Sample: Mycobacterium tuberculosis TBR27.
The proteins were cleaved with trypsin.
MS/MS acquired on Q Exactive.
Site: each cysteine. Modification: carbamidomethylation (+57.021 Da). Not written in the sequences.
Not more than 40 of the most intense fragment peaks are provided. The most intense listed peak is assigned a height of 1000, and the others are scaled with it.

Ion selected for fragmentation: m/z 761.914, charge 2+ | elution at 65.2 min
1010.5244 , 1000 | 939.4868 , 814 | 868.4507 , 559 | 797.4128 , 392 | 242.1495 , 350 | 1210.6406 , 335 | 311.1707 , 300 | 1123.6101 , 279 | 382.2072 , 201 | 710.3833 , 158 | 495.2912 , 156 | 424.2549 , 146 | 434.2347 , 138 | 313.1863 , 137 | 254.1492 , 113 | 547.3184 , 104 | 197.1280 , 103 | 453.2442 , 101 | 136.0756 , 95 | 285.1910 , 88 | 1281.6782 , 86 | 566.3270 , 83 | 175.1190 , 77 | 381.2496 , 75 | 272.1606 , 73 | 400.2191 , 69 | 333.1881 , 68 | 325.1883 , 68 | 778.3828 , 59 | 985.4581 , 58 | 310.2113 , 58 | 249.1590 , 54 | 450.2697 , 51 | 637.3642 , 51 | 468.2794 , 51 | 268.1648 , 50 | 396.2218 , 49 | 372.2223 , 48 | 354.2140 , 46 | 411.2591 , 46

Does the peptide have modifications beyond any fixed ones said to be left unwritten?
No modifications to list.

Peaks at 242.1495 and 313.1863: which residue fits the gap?
The observed gap, 71.0368, agrees with the residue mass of alanine (A), 71.0371.

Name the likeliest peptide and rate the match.
AGLASLAAASYLTTGR, 0.99

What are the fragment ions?
175.1190 = y1, 333.1881 = y3, 434.2347 = y4, 547.3184 = y5, 710.3833 = y6, 797.4128 = y7, 868.4507 = y8, 939.4868 = y9, 1010.5244 = y10, 1123.6101 = y11, 1210.6406 = y12, 1281.6782 = y13, 242.1495 = b3, 313.1863 = b4, 400.2191 = b5, 382.2072 = b5-H2O, 495.2912 = b6-H2O, 566.3270 = b7-H2O, 637.3642 = b8-H2O, 285.1910 = a4, 372.2223 = a5, 254.1492 = internal-LAS-H2O, 272.1606 = internal-LAS, 136.0756 = immonium Y